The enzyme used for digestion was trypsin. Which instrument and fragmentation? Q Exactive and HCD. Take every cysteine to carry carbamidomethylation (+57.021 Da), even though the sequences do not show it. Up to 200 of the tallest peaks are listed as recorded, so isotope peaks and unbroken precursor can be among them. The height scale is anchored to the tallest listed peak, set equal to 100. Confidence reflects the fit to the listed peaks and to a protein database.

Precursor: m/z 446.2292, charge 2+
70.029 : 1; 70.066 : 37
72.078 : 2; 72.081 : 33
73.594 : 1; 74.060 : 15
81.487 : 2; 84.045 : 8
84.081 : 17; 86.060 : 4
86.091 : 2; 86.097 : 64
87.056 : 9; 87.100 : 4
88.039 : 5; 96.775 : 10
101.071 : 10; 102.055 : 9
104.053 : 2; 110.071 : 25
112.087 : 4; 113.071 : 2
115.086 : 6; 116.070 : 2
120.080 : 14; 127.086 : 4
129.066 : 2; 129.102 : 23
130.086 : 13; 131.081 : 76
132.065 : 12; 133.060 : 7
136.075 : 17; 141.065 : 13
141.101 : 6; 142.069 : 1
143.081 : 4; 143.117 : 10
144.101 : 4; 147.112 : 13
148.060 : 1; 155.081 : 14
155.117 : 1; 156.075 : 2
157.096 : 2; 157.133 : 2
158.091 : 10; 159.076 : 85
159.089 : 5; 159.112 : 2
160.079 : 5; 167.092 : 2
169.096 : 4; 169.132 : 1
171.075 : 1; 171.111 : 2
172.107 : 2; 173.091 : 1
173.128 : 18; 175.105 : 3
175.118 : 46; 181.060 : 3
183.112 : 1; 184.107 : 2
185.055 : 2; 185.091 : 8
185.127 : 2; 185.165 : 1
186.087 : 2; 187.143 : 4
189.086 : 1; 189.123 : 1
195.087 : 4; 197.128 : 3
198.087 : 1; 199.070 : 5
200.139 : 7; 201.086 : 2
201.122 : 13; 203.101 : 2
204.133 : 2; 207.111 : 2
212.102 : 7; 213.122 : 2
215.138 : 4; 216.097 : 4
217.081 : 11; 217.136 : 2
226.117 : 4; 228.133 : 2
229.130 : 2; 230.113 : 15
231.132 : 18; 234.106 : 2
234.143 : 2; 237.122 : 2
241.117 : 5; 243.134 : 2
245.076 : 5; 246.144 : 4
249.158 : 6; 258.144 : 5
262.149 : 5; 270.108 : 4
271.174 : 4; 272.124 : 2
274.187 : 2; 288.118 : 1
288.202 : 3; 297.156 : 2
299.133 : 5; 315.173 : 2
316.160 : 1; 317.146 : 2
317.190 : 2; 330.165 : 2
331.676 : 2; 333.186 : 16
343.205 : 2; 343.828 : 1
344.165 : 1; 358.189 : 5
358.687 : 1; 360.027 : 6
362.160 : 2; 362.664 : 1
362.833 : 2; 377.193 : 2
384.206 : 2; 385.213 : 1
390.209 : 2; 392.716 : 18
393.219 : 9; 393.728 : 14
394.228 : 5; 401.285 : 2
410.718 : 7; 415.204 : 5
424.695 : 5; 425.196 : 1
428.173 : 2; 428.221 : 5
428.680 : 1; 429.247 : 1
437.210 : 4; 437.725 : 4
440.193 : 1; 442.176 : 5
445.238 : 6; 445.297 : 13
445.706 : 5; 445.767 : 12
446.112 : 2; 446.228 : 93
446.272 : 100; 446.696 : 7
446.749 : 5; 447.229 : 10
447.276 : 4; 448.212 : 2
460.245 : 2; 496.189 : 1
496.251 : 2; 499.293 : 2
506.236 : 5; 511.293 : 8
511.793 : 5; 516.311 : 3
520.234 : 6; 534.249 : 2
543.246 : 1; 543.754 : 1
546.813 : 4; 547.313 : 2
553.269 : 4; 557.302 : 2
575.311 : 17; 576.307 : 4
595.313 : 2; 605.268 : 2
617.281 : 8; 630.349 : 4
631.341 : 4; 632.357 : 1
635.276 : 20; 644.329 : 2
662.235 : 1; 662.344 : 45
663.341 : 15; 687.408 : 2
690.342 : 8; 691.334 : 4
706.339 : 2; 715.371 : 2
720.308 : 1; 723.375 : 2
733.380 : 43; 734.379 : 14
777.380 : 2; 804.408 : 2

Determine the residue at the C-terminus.
Arginine, R.

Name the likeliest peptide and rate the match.
SAASELASR, probability 0.99

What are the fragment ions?
84.05 is imm(E-H2O), 86.10 is imm(L/I), 87.10 is imm(L/I) M+1, 102.06 is imm(E), 112.09 is imm(R-NH3), 115.09 is int AA-CO, 131.08 is a(2), 141.07 is b(2)-H2O, 142.07 is b(2)-H2O M+1, 143.08 is int AA, 157.13 is int LA-CO, 158.09 is y(1)-NH3, 159.08 is b(2), 160.08 is b(2) M+1, 175.12 is y(1), 185.13 is int LA, 189.09 is int SE-CO, 199.07 is int SE-H2O, 212.10 is b(3)-H2O, 215.14 is int EL-CO, 217.08 is int SE, 230.11 is b(3), 243.13 is int EL, 262.15 is y(2), 270.11 is int ASE-H2O, 288.12 is int ASE, 299.13 is b(4)-H2O, 315.17 is y(3)-H2O, 316.16 is y(3)-NH3, 317.15 is b(4), 330.17 is int SEL, 331.68 is y(6)^2, 333.19 is y(3), 358.19 is y(7)-H2O^2, 358.69 is y(7)-H2O^2 M+1, 428.17 is b(5)-H2O, 429.25 is y(4)-NH3, 446.23 is precursor^2, 557.30 is y(5)-H2O, 575.31 is y(5), 644.33 is y(6)-H2O, 662.34 is y(6), 663.34 is y(6) M+1, 715.37 is y(7)-H2O, 733.38 is y(7), 734.38 is y(7) M+1

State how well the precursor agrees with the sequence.
Taking 446.2302 as the calculated m/z, the error equals -2.1 ppm.

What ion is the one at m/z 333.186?
Peak at m/z 333.186, assigned y(3): the last 3 residues (ASR), charge 1+.

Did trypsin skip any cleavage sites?
There are none.